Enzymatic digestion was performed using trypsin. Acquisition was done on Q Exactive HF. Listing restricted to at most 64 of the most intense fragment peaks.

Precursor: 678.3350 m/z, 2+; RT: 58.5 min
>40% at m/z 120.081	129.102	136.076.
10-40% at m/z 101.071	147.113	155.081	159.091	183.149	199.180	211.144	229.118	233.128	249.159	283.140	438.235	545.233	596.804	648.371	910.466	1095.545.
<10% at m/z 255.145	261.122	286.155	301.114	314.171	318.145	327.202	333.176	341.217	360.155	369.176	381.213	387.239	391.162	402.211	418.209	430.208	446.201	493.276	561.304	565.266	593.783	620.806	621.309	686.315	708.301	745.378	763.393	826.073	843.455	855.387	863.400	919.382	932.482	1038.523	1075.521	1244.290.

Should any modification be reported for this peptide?
No, none.

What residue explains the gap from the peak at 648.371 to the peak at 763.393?
Gap of 115.022 observed, consistent with residue mass 115.027 for aspartate (D).

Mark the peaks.
147.113  y1 +K
381.213  y3 +FS
438.235  y4 +G
648.371  y6 +PL
763.393  y7 +D
910.466  y8 +F
1038.523  y10 +GA
1095.545  y11 +G
596.804  y12(2+) +P
261.122  b2 +YP
318.145  b3 +G
446.201  b5 +GA
708.301  b7 +FD
129.102  y1-18
745.378  y7-18
233.128  a2
418.209  a5
155.081  int. PG
183.149  int. PL-28
211.144  int. PL
283.140  int. PGGA
360.155  int. FDP
391.162  int. GAFD
430.208  int. PGGAF
545.233  int. PGGAFD
120.081  Imm-F
136.076  Imm-Y

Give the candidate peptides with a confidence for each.
YPGGAFDPLGFSK
Posterior probability: 99%
Competing matches: none close

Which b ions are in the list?
b2, b3, b5 and b7.

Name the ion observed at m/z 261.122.
The peak at m/z 261.122 comes from b2, that is, the first 2 residues (YP), charge 1+.

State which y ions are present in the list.
y1, y3, y4, y6, y7, y8, y10, y11 and y12.